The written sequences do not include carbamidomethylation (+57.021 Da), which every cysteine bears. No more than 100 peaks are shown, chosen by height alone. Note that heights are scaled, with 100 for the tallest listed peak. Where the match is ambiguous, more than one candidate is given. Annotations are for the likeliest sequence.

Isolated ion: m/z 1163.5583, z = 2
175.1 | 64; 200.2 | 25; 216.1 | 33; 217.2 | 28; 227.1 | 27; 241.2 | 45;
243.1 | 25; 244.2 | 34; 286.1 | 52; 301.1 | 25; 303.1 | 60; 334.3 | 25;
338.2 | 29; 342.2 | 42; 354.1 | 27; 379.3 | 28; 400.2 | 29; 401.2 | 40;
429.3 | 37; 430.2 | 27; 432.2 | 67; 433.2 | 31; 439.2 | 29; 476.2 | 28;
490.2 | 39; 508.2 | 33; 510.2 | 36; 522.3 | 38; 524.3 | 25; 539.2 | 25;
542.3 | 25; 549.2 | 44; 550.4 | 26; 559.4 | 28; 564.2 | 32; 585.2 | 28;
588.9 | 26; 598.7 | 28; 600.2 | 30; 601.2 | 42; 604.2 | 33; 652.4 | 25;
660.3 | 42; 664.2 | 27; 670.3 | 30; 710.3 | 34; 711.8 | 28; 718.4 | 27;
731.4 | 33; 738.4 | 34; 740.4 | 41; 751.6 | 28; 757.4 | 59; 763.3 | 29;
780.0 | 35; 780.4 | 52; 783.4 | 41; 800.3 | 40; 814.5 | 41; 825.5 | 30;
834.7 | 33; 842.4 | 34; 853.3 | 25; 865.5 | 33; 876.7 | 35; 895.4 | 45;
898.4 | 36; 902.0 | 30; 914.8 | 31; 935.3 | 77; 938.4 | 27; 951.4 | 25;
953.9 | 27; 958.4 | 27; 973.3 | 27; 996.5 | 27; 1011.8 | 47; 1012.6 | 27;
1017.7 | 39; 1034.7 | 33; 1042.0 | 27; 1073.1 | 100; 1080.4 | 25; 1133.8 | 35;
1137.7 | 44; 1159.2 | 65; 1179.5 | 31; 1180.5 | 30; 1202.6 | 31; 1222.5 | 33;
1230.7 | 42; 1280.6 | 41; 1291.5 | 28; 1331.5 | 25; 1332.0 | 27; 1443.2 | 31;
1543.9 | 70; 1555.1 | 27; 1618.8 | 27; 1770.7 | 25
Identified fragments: 175.1 = y1, 303.1 = y2, 432.2 = y3, 865.5 = y7, 1080.4 = y10, 1179.5 = y11, 286.1 = b2, 1291.5 = y12-17, 539.2 = b5-18, 757.4 = b7-18
Best match: WVVATFADQEVSGAAQAYEQR [fairly confident]
Calculated mass: 2325.1026 Da | Mass error: -0.2 ppm | Protein match: DUF1092 family protein (Tery_3687, Q10YC6) | Protein positions: 233-253 | Taxon: Trichodesmium erythraeum | Observed mass: 2325.102 Da | Residues whose order the peaks leave open: W1-V2, V3-E10, S12-A14, A15-Y18

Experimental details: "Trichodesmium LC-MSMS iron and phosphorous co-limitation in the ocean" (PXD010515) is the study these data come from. Taxonomy: Trichodesmium erythraeum IMS101. Experimental condition: strain: IMS101. Protein cleavage by trypsin. Instrument | Orbitrap Fusion. Fragment m/z values are accurate only to about 0.5.